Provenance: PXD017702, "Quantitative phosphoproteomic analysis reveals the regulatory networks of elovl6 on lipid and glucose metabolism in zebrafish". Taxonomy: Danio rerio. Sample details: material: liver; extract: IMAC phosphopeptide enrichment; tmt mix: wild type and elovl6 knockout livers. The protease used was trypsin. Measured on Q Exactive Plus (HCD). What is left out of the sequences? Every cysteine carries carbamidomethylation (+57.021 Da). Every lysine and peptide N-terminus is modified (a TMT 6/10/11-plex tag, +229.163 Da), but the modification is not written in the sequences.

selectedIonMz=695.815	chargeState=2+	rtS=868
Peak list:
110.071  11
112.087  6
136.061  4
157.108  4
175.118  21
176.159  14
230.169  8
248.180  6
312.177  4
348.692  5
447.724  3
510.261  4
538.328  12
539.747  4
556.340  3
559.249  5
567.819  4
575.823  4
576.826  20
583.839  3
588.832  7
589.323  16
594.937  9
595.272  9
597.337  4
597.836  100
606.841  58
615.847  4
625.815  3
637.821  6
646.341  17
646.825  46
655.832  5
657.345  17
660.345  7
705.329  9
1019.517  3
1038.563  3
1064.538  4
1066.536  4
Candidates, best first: {"S(+79.97)RT(+79.97)PTFHR": 0.70, "S(+79.97)RTPT(+79.97)FHR": 0.15, "SRT(+79.97)PT(+79.97)FHR": 0.05}
Same sequence; the site is what is uncertain.
Source protein: E3 ubiquitin-protein ligase RBBP6 isoform 1 (rbbp6, E7EXE9)
Location: 735-742
Identified fragments, taking the likeliest candidate: parent-H3PO4++ (646.83); y1+ (175.12); y5+ (657.35); Imm-H (110.07); whole tag (230.17); Imm-R-NH3 (112.09); y2+ (312.18); y1-H2O+ (157.11)